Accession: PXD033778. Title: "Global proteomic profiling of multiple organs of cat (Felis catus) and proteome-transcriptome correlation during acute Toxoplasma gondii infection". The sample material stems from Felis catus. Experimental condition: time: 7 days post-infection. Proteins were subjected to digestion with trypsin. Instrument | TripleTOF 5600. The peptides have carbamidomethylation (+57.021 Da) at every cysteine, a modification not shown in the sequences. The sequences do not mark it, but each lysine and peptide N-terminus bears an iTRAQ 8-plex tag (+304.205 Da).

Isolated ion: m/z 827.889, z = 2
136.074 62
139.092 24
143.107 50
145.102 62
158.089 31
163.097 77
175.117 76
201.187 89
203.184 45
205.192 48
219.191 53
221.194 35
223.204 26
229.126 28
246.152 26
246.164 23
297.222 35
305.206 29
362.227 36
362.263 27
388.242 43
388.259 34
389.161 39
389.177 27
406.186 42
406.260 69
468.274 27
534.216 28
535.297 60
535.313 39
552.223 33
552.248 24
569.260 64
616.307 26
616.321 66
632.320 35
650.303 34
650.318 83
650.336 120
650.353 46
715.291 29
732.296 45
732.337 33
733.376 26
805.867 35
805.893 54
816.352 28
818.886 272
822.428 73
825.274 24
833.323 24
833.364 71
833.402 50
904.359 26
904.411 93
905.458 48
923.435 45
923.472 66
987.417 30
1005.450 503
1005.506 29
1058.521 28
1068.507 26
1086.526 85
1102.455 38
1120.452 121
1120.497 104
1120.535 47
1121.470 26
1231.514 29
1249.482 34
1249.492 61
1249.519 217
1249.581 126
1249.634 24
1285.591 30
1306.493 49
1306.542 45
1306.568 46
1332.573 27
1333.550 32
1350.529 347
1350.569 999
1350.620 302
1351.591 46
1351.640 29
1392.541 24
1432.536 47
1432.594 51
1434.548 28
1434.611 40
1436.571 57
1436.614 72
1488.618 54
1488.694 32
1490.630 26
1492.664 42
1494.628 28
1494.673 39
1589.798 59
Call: TEDTATYYCAR (confidence 99%)
PTMs: only the fixed ones; Chemical formula: C63[13C]7H107N18[15N]O25S; Theoretical neutral mass: 1653.7611 Da; Intensity explained: 37%; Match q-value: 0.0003
Peak assignments:
mz,ion
1005.450,y8
818.886,precursor-H2O(2+)
1249.519,y10
1249.581,b8
1120.452,y9
650.336,b3
904.411,y7
1086.526,b7
175.117,y1
822.428,b5
833.364,y6
406.260,b1
923.472,b6
569.260,y4
136.074,imm. Y
535.297,b2
905.458,b6-H2O
406.186,y3
389.161,y3-NH3
1102.455,y9-H2O
632.320,b3-H2O
552.223,y4-NH3
158.089,y1-NH3
987.417,y8-H2O
715.291,y5-NH3
1231.514,y10-H2O
229.126,y2-NH3
246.152,y2
733.376,b4-H2O
1068.507,b7-H2O